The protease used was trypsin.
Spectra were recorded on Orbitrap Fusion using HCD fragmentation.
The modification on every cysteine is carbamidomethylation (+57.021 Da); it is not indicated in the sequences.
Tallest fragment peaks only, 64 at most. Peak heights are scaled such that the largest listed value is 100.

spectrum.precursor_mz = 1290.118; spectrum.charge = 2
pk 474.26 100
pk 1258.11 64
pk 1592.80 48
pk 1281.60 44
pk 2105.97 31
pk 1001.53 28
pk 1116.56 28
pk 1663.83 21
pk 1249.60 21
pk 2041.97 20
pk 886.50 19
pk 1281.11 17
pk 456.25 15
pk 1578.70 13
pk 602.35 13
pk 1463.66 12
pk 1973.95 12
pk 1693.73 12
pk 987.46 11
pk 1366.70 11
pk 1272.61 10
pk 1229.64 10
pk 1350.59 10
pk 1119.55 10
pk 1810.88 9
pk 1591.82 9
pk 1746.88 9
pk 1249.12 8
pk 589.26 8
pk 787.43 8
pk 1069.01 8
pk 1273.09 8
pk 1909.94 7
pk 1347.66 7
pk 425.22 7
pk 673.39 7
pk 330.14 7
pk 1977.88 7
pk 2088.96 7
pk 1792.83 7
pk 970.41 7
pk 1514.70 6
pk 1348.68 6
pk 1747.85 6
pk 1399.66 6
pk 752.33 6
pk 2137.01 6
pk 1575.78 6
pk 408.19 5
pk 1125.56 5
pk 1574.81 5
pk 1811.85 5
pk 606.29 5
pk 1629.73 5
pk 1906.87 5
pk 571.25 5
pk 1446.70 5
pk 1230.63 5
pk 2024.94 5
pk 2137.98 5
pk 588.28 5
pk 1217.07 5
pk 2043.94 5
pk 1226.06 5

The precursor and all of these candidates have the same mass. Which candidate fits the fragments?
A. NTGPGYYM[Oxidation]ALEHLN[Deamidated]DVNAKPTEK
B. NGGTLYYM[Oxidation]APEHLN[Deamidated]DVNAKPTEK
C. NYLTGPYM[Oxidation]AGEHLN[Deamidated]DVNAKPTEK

Option B.

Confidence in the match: confident
Fragment matches: 330.14 b(4)+; 425.22 b(5)-H2O+; 456.25 y(4)-H2O+; 474.26 y(4)+; 588.28 b(6)-H2O+; 589.26 b(6)-NH3+; 602.35 y(5)+; 606.29 b(6)+; 673.39 y(6)+; 752.33 b(7)-NH3+; 787.43 y(7)+; 886.50 y(8)+; 970.41 b(9)-NH3+; 987.46 y(17)++; 1001.53 y(9)+; 1069.01 y(18)++; 1116.56 y(10)+; 1125.56 y(19)++; 1217.07 b(22)++; 1229.64 y(11)+; 1258.11 precursor-CH4SO++; 1281.11 precursor-H2O++; 1281.60 precursor-NH3++; 1348.68 y(12)-H2O+; 1350.59 b(12)+; 1366.70 y(12)+; 1463.66 b(13)+; 1514.70 b(14)-CH4SO+; 1574.81 y(14)-H2O+; 1575.78 y(14)-NH3+; 1578.70 b(14)+; 1592.80 y(14)+; 1629.73 b(15)-CH4SO+; 1663.83 y(15)+; 1693.73 b(15)+; 1746.88 y(16)-CH4SO+; 1810.88 y(16)+; 1909.94 y(17)-CH4SO+; 1973.95 y(17)+; 1977.88 b(18)+; 2041.97 b(19)-CH4SO+; 2088.96 b(19)-NH3+; 2105.97 b(19)+; 2137.01 y(18)+